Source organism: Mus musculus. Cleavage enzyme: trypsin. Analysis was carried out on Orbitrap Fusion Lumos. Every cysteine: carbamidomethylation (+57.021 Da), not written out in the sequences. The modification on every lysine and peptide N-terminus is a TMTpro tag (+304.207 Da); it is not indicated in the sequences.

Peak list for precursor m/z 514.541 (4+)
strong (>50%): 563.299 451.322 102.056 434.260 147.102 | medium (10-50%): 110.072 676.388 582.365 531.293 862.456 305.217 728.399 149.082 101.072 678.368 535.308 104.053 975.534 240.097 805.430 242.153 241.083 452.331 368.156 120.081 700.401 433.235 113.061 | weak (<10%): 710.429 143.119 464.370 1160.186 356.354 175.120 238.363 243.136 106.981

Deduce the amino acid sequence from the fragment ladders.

The precursor sits at m/z 514.541 with charge 4+, so the neutral mass is 2054.135 Da.

y ladder as read from the C-terminus, with water plus a proton (19.018) as the base:
y1 451.322: +432.304 = K(+304.21)
y2 582.365: +131.043 = M
y3 710.429: +128.064 = Q
Last y ion to MH+: 1344.71 = a gap of unknown composition

From a start of one proton (1.007), the b ions read from the N-terminal end:
b1 434.260: +433.253 = E with the terminal +304.21
b2 563.299: +129.039 = E
b3 676.388: +113.089 = L/I
b4 805.430: +129.042 = E
b5 862.456: +57.026 = G
b6 975.534: +113.078 = L/I

Given the precursor mass, the b ion at 975.534 and the y ion at 710.429 break bonds that are 370.19 apart: a gap of unknown composition

Partial sequence: EELEGL<370.19>QMK. Any L could be I.

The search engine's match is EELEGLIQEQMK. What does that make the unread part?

370.19 Da is IQE, whose residues add up to 370.185.
The peptide's calculated mass is 2054.121 Da.

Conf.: secure, 99%
Ions assigned: 101.072: imm(Q); 102.056: imm(E); 104.053: imm(M); 242.153: int IQ; 243.136: int EL; 305.217: tag ion; 434.260: b1; 451.322: y1; 535.308: a2; 563.299: b2; 582.365: y2; 676.388: b3; 710.429: y3; 805.430: b4; 862.456: b5; 975.534: b6